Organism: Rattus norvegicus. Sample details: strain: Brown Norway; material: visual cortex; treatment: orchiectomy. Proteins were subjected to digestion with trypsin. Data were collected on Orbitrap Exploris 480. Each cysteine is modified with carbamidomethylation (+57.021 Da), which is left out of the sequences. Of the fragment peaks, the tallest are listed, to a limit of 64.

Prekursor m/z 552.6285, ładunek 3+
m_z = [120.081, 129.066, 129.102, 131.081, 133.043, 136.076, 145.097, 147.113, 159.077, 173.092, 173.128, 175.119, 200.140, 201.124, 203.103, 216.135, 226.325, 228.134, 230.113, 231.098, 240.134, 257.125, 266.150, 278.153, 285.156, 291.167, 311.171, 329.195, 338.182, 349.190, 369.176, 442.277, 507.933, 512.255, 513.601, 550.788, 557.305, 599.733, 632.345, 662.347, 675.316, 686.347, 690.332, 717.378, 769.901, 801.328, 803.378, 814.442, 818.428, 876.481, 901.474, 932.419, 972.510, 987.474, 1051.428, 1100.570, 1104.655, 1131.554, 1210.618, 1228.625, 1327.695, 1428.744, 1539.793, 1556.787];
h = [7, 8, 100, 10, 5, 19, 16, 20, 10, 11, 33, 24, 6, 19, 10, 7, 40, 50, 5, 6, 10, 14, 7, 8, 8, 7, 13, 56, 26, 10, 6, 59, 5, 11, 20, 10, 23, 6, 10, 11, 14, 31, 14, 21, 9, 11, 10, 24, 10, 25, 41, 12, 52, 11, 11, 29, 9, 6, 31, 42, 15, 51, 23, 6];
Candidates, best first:
1) VQTVQQASKEDIPGR 99%
Molecular formula: C69H118N22O25
Calculated monoisotopic mass: 1654.8638 Da
Error: -0.1 ppm
Bonds covered: 11 of 14
Protein: Latexin (Lxn, Q64361)
Neutral mass: 1654.864 Da
Peak identities: 175.119 -> y_1; 329.195 -> y_3; 442.277 -> y_4; 557.305 -> y_5; 686.347 -> y_6; 814.442 -> y_7; 901.474 -> y_8; 972.510 -> y_9; 1100.570 -> y_10; 550.788 -> y_10²⁺; 1228.625 -> y_11; 1428.744 -> y_13; 228.134 -> b_2; 1327.695 -> b_12; 1210.618 -> y_11-H2O; 769.901 -> y_14-H2O²⁺; 311.171 -> b_3-H2O; 200.140 -> a_2; 131.081 -> internal-AS-CO; 159.077 -> internal-AS; 173.128 -> internal-TV-CO; 201.124 -> internal-TV; 216.135 -> internal-SK; 230.113 -> internal-QT; 257.125 -> internal-QQ